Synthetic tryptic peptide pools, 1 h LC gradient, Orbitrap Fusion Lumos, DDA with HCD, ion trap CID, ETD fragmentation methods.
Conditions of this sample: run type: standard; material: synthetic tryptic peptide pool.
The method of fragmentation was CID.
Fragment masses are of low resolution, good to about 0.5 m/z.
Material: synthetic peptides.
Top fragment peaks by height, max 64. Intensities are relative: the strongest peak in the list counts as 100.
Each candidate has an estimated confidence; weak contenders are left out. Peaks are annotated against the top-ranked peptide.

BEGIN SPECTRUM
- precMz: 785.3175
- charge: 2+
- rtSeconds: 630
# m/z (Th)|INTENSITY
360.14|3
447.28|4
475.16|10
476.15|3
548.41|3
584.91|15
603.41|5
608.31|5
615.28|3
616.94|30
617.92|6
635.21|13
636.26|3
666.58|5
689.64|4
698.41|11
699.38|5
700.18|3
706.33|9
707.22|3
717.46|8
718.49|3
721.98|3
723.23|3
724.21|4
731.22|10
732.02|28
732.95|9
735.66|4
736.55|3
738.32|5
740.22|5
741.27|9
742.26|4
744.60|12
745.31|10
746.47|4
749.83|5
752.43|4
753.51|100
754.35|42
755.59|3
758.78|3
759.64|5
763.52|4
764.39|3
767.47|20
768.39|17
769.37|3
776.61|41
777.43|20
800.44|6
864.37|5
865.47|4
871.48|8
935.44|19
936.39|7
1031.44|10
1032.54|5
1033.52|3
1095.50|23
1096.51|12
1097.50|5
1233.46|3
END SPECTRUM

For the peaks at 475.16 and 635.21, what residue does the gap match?
Here the gap is 160.05, a match for cysteine (C) with carbamidomethylation with its residue mass of 160.03.

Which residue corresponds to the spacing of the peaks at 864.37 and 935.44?
Observed 71.07, residue mass 71.04, matched to alanine (A).

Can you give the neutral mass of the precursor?
With 1.00728 as the proton mass, (m/z − 1.00728) × 2 = 1568.620 Da.

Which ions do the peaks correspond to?
- 360.14: y3
- 447.28: a4
- 475.16: b4
- 476.15: b4 13C
- 548.41: y9^2
- 603.41: y5
- 616.94: y10^2
- 635.21: b5
- 636.26: b5 13C
- 698.41: y11^2 or b12^2
- 706.33: b6
- 707.22: b6 13C
- 717.46: y6
- 718.49: y6 13C
- 776.61: prec-H2O^2
- 864.37: y7
- 935.44: y8
- 936.39: y8 13C
- 1095.50: y9
- 1096.51: y9 13C

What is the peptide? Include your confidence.
SSYHC[Carbamidomethyl]AM[Oxidation]NNENAR
Confidence: 99%

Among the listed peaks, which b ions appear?
b4, b5 and b6.

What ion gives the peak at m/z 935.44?
At m/z 935.44 the ion is y8, which denotes the last 8 residues (AMNNENAR), charge 1+.

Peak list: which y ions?
y3, y5, y6, y7, y8, y9 and y10.